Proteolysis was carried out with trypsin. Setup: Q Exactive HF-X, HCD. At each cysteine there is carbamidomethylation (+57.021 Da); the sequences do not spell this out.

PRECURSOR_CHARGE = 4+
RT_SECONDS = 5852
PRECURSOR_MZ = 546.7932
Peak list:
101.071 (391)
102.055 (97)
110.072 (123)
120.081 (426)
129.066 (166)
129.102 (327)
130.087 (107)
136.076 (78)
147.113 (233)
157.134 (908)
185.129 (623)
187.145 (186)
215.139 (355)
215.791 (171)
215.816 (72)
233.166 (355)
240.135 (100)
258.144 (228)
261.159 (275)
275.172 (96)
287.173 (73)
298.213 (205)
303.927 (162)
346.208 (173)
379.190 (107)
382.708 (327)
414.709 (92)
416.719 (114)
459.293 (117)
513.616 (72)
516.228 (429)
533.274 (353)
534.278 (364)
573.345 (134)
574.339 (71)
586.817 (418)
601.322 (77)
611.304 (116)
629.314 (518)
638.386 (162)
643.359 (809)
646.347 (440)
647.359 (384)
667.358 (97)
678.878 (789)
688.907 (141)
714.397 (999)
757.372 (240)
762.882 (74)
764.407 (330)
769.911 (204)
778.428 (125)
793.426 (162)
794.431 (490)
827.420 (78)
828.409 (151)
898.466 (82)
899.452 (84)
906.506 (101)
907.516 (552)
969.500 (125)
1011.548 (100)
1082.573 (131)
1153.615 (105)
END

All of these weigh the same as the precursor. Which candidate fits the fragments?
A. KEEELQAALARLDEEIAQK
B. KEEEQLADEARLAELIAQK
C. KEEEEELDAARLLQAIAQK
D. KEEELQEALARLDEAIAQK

Option A, KEEELQAALARLDEEIAQK. Matched b and y ion counts: 17 for A, 12 for B, 6 for C and 11 for D.

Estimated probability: 0.99
Peaks accounted for: 714.397 -> y(13)(2+), 643.359 -> y(11)(2+), 678.878 -> y(12)(2+), 629.314 -> b(5), 516.228 -> b(4), 586.817 -> y(10)(2+), 101.071 -> immonium Q, 129.102 -> y(1)-H2O, 757.372 -> b(6), 147.113 -> y(1), 258.144 -> b(2), 769.911 -> y(14)-NH3(2+), 346.208 -> y(3), 828.409 -> b(7), 778.428 -> y(14)(2+), 459.293 -> y(4), 611.304 -> b(5)-H2O, 130.087 -> y(1)-NH3, 379.190 -> b(6)(2+), 240.135 -> b(2)-H2O, 102.055 -> immonium E, 275.172 -> y(2), 414.709 -> b(7)(2+), 899.452 -> b(8), 601.322 -> a(5)
Likely interfering peptide: AILFLPMSAK, charge 2, m/z 545.82; its peaks: 185.129 -> b(2), 298.213 -> b(3), 533.274 -> y(5), 793.426 -> y(7), 906.506 -> y(8)